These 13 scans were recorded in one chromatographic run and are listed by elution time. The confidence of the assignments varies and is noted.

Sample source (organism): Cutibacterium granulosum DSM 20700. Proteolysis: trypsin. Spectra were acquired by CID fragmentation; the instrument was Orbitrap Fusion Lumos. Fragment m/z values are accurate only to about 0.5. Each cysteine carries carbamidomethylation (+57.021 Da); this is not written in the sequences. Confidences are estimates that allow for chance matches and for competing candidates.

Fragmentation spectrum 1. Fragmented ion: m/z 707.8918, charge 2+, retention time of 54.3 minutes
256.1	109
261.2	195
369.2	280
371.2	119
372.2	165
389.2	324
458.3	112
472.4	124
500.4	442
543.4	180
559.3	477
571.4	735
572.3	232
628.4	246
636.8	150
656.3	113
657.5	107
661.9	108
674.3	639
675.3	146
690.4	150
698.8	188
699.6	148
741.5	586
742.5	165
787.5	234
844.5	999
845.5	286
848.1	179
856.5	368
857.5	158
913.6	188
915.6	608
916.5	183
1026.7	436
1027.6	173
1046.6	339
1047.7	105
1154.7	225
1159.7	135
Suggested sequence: AAILMAGIDGIQNK - 0.99
Peak identities:
256.1	109	b3
261.2	195	y2
369.2	280	b4
371.2	119	y3-H2O
372.2	165	y3-NH3
389.2	324	y3
458.3	112	y9^2+
472.4	124	a5
500.4	442	b5
543.4	180	a6
559.3	477	y5
571.4	735	b6
572.3	232	b6 isotope
628.4	246	b7
636.8	150	y12^2+
656.3	113	y6-H2O
657.5	107	n/a
661.9	108	n/a
674.3	639	y6
675.3	146	y6 isotope
690.4	150	n/a
698.8	188	precursor-H2O^2+
699.6	148	n/a
741.5	586	b8
742.5	165	b8 isotope
787.5	234	y7
844.5	999	y8
845.5	286	y8 isotope
848.1	179	n/a
856.5	368	b9
857.5	158	b9 isotope
913.6	188	b10
915.6	608	y9
916.5	183	y9 isotope
1026.7	436	b11
1027.6	173	b11 isotope
1046.6	339	y10
1047.7	105	y10 isotope
1154.7	225	b12
1159.7	135	y11

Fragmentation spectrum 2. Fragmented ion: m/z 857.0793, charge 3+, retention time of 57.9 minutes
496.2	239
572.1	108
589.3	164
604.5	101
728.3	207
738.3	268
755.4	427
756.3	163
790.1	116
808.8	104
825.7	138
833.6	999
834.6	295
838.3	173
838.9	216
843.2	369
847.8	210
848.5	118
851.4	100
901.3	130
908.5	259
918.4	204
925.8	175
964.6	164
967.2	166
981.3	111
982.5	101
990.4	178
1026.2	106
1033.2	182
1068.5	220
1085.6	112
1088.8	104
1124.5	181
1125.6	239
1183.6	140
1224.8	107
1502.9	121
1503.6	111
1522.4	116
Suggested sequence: NCDDHLYAIGSVVGPHPFPSMVR selected as M+1 - 0.90
Peak identities:
496.2	239	n/a
572.1	108	n/a
589.3	164	y5
604.5	101	n/a
728.3	207	n/a
738.3	268	b6-NH3
755.4	427	b6
756.3	163	b6 isotope
790.1	116	n/a
808.8	104	n/a
825.7	138	n/a
833.6	999	y7
834.6	295	y7 isotope
838.3	173	n/a
838.9	216	n/a
843.2	369	n/a
847.8	210	n/a
848.5	118	n/a
851.4	100	n/a
901.3	130	b7-NH3
908.5	259	n/a
918.4	204	b7
925.8	175	n/a
964.6	164	n/a
967.2	166	n/a
981.3	111	n/a
982.5	101	n/a
990.4	178	b18^2+
1026.2	106	n/a
1033.2	182	n/a
1068.5	220	n/a
1085.6	112	n/a
1088.8	104	n/a
1124.5	181	y10
1125.6	239	n/a
1183.6	140	n/a
1224.8	107	n/a
1502.9	121	n/a
1503.6	111	n/a
1522.4	116	n/a

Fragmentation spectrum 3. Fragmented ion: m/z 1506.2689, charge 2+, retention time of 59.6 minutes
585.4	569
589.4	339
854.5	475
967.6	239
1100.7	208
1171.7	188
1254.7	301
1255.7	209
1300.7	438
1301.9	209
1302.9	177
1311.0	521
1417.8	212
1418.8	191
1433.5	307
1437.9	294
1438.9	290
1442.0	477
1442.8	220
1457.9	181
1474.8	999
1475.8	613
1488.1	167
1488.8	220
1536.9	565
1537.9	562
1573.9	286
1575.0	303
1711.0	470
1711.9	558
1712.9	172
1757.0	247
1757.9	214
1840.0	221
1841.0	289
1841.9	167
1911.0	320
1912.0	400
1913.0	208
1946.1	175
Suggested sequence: KAEFLPESVVAEHVGYGMVLGPDGHPFK selected as M+1 - 0.90
Peak identities:
585.4	569	y5
589.4	339	b5
854.5	475	y8
967.6	239	y9
1100.7	208	b10
1171.7	188	b11
1254.7	301	y12
1255.7	209	y12 isotope
1300.7	438	b12
1301.9	209	b12 isotope
1302.9	177	n/a
1311.0	521	n/a
1417.8	212	y13
1418.8	191	y13 isotope
1433.5	307	n/a
1437.9	294	b13
1438.9	290	b13 isotope
1442.0	477	y27^2+
1442.8	220	n/a
1457.9	181	n/a
1474.8	999	y14
1475.8	613	y14 isotope
1488.1	167	n/a
1488.8	220	n/a
1536.9	565	b14
1537.9	562	b14 isotope
1573.9	286	y15
1575.0	303	y15 isotope
1711.0	470	y16
1711.9	558	y16 isotope
1712.9	172	n/a
1757.0	247	b16
1757.9	214	b16 isotope
1840.0	221	y17
1841.0	289	y17 isotope
1841.9	167	n/a
1911.0	320	y18
1912.0	400	y18 isotope
1913.0	208	n/a
1946.1	175	n/a

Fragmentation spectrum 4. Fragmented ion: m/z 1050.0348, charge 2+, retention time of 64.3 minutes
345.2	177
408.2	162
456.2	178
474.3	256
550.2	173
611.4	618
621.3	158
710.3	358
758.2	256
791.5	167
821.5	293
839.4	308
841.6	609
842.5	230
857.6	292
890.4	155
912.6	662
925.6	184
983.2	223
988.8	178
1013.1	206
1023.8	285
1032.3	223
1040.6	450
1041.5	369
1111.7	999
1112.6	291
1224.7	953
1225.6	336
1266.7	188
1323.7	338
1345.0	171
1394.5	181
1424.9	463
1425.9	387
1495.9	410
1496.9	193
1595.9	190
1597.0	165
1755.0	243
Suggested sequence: AGDGTTTATVLAQAMVHEGLR - 0.99
Peak identities:
345.2	177	y3
408.2	162	n/a
456.2	178	y4-H2O
474.3	256	y4
550.2	173	n/a
611.4	618	y5
621.3	158	n/a
710.3	358	y6
758.2	256	n/a
791.5	167	n/a
821.5	293	n/a
839.4	308	n/a
841.6	609	y7
842.5	230	y7 isotope
857.6	292	b10-H2O
890.4	155	n/a
912.6	662	y8
925.6	184	n/a
983.2	223	n/a
988.8	178	b11
1013.1	206	n/a
1023.8	285	n/a
1032.3	223	n/a
1040.6	450	y9
1041.5	369	n/a
1111.7	999	y10
1112.6	291	y10 isotope
1224.7	953	y11
1225.6	336	y11 isotope
1266.7	188	n/a
1323.7	338	y12
1345.0	171	n/a
1394.5	181	n/a
1424.9	463	y13
1425.9	387	y13 isotope
1495.9	410	y14
1496.9	193	y14 isotope
1595.9	190	n/a
1597.0	165	n/a
1755.0	243	b18

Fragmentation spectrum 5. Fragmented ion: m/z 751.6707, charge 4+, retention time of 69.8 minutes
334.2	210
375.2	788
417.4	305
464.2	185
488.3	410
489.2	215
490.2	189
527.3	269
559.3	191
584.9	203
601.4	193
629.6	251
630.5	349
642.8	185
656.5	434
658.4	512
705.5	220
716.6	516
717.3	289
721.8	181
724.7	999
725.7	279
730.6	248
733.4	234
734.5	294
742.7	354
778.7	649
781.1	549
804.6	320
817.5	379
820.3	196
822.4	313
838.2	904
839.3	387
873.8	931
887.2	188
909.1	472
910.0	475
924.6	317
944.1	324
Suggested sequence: YVAPQKVEASLAAN(deam)IPLLSQAVVLGEGHK - 0.25 / YVAPQKVEASLAANIPLLSQ(deam)AVVLGEGHK - 0.15 / YVAPQKVEASLAANIPLLSQAVVLGEGHK selected as M+1 - 0.05
Peak identities (top candidate):
334.2	210	b3
375.2	788	n/a
417.4	305	n/a
464.2	185	n/a
488.3	410	n/a
489.2	215	n/a
490.2	189	n/a
527.3	269	n/a
559.3	191	b5 or y16^3+
584.9	203	n/a
601.4	193	n/a
629.6	251	b12^2+
630.5	349	n/a
642.8	185	n/a
656.5	434	n/a
658.4	512	n/a
705.5	220	n/a
716.6	516	n/a
717.3	289	n/a
721.8	181	n/a
724.7	999	y14^2+
725.7	279	n/a
730.6	248	n/a
733.4	234	n/a
734.5	294	n/a
742.7	354	n/a
778.7	649	b15^2+
781.1	549	y15^2+
804.6	320	n/a
817.5	379	n/a
820.3	196	y8-H2O
822.4	313	n/a
838.2	904	y8
839.3	387	y8 isotope
873.8	931	y17^2+
887.2	188	n/a
909.1	472	y9 or y18^2+
910.0	475	n/a
924.6	317	n/a
944.1	324	n/a

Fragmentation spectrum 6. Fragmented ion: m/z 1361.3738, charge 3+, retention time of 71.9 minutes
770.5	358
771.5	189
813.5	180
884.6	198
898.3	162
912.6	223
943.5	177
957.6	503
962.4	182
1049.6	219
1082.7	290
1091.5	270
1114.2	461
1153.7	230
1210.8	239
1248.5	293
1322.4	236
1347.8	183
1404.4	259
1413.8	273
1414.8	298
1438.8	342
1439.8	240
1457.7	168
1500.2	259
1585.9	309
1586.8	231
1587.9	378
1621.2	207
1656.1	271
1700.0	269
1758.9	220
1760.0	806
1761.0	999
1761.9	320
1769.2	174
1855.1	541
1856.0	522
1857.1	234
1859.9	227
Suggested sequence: KLAEQAAEAGIAGIDLFGVPTEKDEIGSQ(deam)AWNPEGILNK selected as M+1 - 0.45 / KLAEQAAEAGIAGIDLFGVPTEKDEIGSQAWN(deam)PEGILNK selected as M+1 - 0.35
Peak identities (top candidate):
770.5	358	y7
771.5	189	y7 isotope
813.5	180	n/a
884.6	198	y8
898.3	162	n/a
912.6	223	b9
943.5	177	n/a
957.6	503	n/a
962.4	182	n/a
1049.6	219	n/a
1082.7	290	b11
1091.5	270	b22^2+
1114.2	461	y20^2+
1153.7	230	b12
1210.8	239	b13
1248.5	293	n/a
1322.4	236	y24^2+
1347.8	183	n/a
1404.4	259	n/a
1413.8	273	n/a
1414.8	298	y13
1438.8	342	b15
1439.8	240	b15 isotope
1457.7	168	n/a
1500.2	259	y28^2+
1585.9	309	n/a
1586.8	231	n/a
1587.9	378	n/a
1621.2	207	y31^2+
1656.1	271	n/a
1700.0	269	n/a
1758.9	220	n/a
1760.0	806	n/a
1761.0	999	n/a
1761.9	320	n/a
1769.2	174	b34^2+
1855.1	541	n/a
1856.0	522	n/a
1857.1	234	n/a
1859.9	227	n/a

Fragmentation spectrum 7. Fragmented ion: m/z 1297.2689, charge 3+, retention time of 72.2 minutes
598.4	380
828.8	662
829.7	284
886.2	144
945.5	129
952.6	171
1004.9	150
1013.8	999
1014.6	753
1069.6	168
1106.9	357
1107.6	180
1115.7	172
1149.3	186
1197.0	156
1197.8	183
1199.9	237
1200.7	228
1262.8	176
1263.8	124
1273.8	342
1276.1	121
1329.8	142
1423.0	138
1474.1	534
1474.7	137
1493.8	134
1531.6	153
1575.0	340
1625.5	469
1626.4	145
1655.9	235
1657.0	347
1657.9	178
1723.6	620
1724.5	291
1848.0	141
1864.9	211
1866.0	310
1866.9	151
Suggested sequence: WDGSPVTSDTGEIFWGEPGTN(deam)GQHAFYQLIHQGTR - 0.85
Peak identities:
598.4	380	y5
828.8	662	y14^2+
829.7	284	n/a
886.2	144	y15^2+
945.5	129	b9
952.6	171	y8
1004.9	150	n/a
1013.8	999	y18^2+
1014.6	753	n/a
1069.6	168	n/a
1106.9	357	y20^2+
1107.6	180	n/a
1115.7	172	y9
1149.3	186	y31^3+
1197.0	156	y33^3+
1197.8	183	n/a
1199.9	237	y21^2+
1200.7	228	n/a
1262.8	176	y10
1263.8	124	y10 isotope
1273.8	342	n/a
1276.1	121	n/a
1329.8	142	y23^2+
1423.0	138	y25^2+
1474.1	534	n/a
1474.7	137	b14-H2O
1493.8	134	n/a
1531.6	153	n/a
1575.0	340	n/a
1625.5	469	n/a
1626.4	145	n/a
1655.9	235	y14
1657.0	347	n/a
1657.9	178	n/a
1723.6	620	n/a
1724.5	291	n/a
1848.0	141	n/a
1864.9	211	b17
1866.0	310	n/a
1866.9	151	n/a

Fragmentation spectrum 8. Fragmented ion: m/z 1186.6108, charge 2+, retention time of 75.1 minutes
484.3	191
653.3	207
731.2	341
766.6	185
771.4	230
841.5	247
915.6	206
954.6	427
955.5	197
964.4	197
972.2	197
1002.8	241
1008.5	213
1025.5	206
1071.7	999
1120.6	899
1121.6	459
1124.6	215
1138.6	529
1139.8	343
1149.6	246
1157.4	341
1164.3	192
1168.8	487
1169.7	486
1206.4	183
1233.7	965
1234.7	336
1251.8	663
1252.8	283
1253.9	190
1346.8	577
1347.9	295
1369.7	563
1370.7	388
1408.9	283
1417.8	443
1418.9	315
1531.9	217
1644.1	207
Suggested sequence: NKELQDIIAILGVDELSEEDK selected as M+1 - 0.75 / N(deam)KELQDIIAILGVDELSEEDK - 0.05
Peak identities (top candidate):
484.3	191	n/a
653.3	207	n/a
731.2	341	n/a
766.6	185	n/a
771.4	230	n/a
841.5	247	b7
915.6	206	n/a
954.6	427	b8
955.5	197	b8 isotope
964.4	197	y8
972.2	197	n/a
1002.8	241	n/a
1008.5	213	b9-NH3
1025.5	206	b9
1071.7	999	n/a
1120.6	899	y10
1121.6	459	y10 isotope
1124.6	215	n/a
1138.6	529	b10
1139.8	343	b10 isotope
1149.6	246	n/a
1157.4	341	n/a
1164.3	192	n/a
1168.8	487	n/a
1169.7	486	n/a
1206.4	183	n/a
1233.7	965	y11
1234.7	336	y11 isotope
1251.8	663	b11
1252.8	283	b11 isotope
1253.9	190	n/a
1346.8	577	y12
1347.9	295	y12 isotope
1369.7	563	n/a
1370.7	388	n/a
1408.9	283	n/a
1417.8	443	y13
1418.9	315	y13 isotope
1531.9	217	n/a
1644.1	207	y15

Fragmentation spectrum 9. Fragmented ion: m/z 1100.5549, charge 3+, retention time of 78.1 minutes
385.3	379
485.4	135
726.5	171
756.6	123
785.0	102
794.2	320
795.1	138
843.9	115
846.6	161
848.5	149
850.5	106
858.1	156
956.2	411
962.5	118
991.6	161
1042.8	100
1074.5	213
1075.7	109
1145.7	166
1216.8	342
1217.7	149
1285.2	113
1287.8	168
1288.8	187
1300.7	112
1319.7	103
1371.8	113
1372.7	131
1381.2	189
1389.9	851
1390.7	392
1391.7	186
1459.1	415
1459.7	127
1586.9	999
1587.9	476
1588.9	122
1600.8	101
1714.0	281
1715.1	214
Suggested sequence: DKGLATGLGDEGGFAPNLPSN(deam)AAALDLICEAIK - 0.85
Peak identities:
385.3	379	n/a
485.4	135	b5
726.5	171	n/a
756.6	123	b8
785.0	102	n/a
794.2	320	y15^2+
795.1	138	n/a
843.9	115	n/a
846.6	161	y7
848.5	149	b18-H2O^2+
850.5	106	y16^2+
858.1	156	n/a
956.2	411	y18^2+
962.5	118	n/a
991.6	161	y19^2+
1042.8	100	b22^2+
1074.5	213	n/a
1075.7	109	n/a
1145.7	166	y10
1216.8	342	y11
1217.7	149	y11 isotope
1285.2	113	n/a
1287.8	168	y12
1288.8	187	n/a
1300.7	112	b14-H2O
1319.7	103	n/a
1371.8	113	b15-H2O
1372.7	131	b15-NH3
1381.2	189	n/a
1389.9	851	b15
1390.7	392	b15 isotope
1391.7	186	n/a
1459.1	415	n/a
1459.7	127	n/a
1586.9	999	y15
1587.9	476	y15 isotope
1588.9	122	n/a
1600.8	101	b17
1714.0	281	b18
1715.1	214	b18 isotope

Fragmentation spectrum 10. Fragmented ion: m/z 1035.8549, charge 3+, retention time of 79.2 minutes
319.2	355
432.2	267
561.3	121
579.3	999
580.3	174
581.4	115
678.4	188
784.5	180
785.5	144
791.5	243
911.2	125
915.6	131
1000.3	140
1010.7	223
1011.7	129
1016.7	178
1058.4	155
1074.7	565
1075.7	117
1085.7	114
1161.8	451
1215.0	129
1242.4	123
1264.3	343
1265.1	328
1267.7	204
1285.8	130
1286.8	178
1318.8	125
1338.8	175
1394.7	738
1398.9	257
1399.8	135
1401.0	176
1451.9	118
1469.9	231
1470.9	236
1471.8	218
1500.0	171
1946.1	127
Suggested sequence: ALVAGADSVMLGSLLAGCEESPGELVFIN(deam)GK - 0.80
Peak identities:
319.2	355	y3
432.2	267	y4
561.3	121	y5-H2O
579.3	999	y5
580.3	174	y5 isotope
581.4	115	n/a
678.4	188	y6
784.5	180	b9
785.5	144	n/a
791.5	243	y7
911.2	125	y17^2+
915.6	131	b10
1000.3	140	n/a
1010.7	223	n/a
1011.7	129	n/a
1016.7	178	b21^2+
1058.4	155	n/a
1074.7	565	y10
1075.7	117	y10 isotope
1085.7	114	b12
1161.8	451	y11 or y22^2+
1215.0	129	b25^2+
1242.4	123	n/a
1264.3	343	b26^2+
1265.1	328	n/a
1267.7	204	b14-H2O
1285.8	130	b14
1286.8	178	n/a
1318.8	125	n/a
1338.8	175	y26-H2O^2+
1394.7	738	n/a
1398.9	257	b15
1399.8	135	b15 isotope
1401.0	176	n/a
1451.9	118	b29^2+
1469.9	231	b16
1470.9	236	b16 isotope
1471.8	218	n/a
1500.0	171	n/a
1946.1	127	n/a

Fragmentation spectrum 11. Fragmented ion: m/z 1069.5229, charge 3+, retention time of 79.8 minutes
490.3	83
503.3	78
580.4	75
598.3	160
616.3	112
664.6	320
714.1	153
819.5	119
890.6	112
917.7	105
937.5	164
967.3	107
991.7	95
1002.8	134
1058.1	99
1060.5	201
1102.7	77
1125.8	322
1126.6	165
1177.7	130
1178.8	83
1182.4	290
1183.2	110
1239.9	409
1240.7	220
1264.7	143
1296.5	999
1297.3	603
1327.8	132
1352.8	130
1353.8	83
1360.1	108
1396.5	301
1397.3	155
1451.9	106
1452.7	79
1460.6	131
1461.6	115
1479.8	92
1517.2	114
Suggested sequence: WTQSILDLMDAVDEYVPQPDRDLDKPF - 0.99
Peak identities:
490.3	83	n/a
503.3	78	b4
580.4	75	n/a
598.3	160	b5-H2O
616.3	112	b5
664.6	320	y11^2+
714.1	153	y12^2+
819.5	119	n/a
890.6	112	y7
917.7	105	y15^2+
937.5	164	n/a
967.3	107	y16^2+
991.7	95	n/a
1002.8	134	y17^2+
1058.1	99	n/a
1060.5	201	n/a
1102.7	77	y9
1125.8	322	y19^2+
1126.6	165	n/a
1177.7	130	n/a
1178.8	83	n/a
1182.4	290	y20^2+
1183.2	110	n/a
1239.9	409	y21^2+
1240.7	220	n/a
1264.7	143	n/a
1296.5	999	y22^2+
1297.3	603	n/a
1327.8	132	y11
1352.8	130	y23^2+
1353.8	83	n/a
1360.1	108	n/a
1396.5	301	y24^2+
1397.3	155	n/a
1451.9	106	n/a
1452.7	79	n/a
1460.6	131	y25^2+
1461.6	115	n/a
1479.8	92	n/a
1517.2	114	n/a

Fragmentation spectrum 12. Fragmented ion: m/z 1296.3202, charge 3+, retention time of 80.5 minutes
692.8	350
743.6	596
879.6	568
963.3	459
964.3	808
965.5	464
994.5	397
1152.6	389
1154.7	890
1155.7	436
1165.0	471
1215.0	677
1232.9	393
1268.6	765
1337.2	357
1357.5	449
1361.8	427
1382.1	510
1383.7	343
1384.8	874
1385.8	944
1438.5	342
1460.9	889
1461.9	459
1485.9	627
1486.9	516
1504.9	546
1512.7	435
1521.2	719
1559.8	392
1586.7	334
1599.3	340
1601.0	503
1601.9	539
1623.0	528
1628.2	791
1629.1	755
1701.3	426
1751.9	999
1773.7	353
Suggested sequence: GITITSAATTTFWHDTQIN(deam)IIDTPGHVDFTVEVER - 0.50 / GITITSAATTTFWHDTQ(deam)INIIDTPGHVDFTVEVER - 0.25
The peaks do not settle the modification site.
Peak identities (top candidate):
692.8	350	n/a
743.6	596	y13^2+
879.6	568	y7
963.3	459	n/a
964.3	808	n/a
965.5	464	n/a
994.5	397	y8
1152.6	389	n/a
1154.7	890	n/a
1155.7	436	n/a
1165.0	471	n/a
1215.0	677	n/a
1232.9	393	n/a
1268.6	765	y22^2+
1337.2	357	n/a
1357.5	449	n/a
1361.8	427	y23^2+
1382.1	510	n/a
1383.7	343	n/a
1384.8	874	y12
1385.8	944	y12 isotope
1438.5	342	n/a
1460.9	889	n/a
1461.9	459	n/a
1485.9	627	y13
1486.9	516	y13 isotope
1504.9	546	b28^2+
1512.7	435	n/a
1521.2	719	n/a
1559.8	392	n/a
1586.7	334	y27^2+
1599.3	340	n/a
1601.0	503	y14
1601.9	539	y14 isotope
1623.0	528	n/a
1628.2	791	n/a
1629.1	755	n/a
1701.3	426	y30^2+
1751.9	999	y31^2+
1773.7	353	n/a

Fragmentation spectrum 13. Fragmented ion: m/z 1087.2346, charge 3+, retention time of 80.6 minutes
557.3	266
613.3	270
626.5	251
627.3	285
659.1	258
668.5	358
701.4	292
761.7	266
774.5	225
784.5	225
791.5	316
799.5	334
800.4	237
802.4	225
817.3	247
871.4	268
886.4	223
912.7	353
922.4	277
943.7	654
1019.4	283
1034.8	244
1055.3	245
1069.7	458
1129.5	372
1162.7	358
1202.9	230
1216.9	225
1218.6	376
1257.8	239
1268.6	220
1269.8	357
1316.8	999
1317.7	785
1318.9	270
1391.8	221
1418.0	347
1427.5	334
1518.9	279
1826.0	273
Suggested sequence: VADQVLMQ(deam)GVSGITDLITTPGQINLDFADVK - 0.25 / VADQ(deam)VLMQGVSGITDLITTPGQINLDFADVK - 0.10
The peaks do not settle the modification site.
Peak identities (top candidate):
557.3	266	n/a
613.3	270	n/a
626.5	251	b6
627.3	285	n/a
659.1	258	y12^2+
668.5	358	n/a
701.4	292	n/a
761.7	266	n/a
774.5	225	n/a
784.5	225	n/a
791.5	316	n/a
799.5	334	n/a
800.4	237	n/a
802.4	225	n/a
817.3	247	n/a
871.4	268	b17^2+
886.4	223	b8
912.7	353	n/a
922.4	277	b18^2+
943.7	654	b9
1019.4	283	n/a
1034.8	244	y9
1055.3	245	n/a
1069.7	458	n/a
1129.5	372	b11
1162.7	358	y10
1202.9	230	n/a
1216.9	225	n/a
1218.6	376	b24-H2O^2+
1257.8	239	n/a
1268.6	220	n/a
1269.8	357	n/a
1316.8	999	y12
1317.7	785	y12 isotope
1318.9	270	n/a
1391.8	221	n/a
1418.0	347	y13
1427.5	334	n/a
1518.9	279	y14
1826.0	273	b18-NH3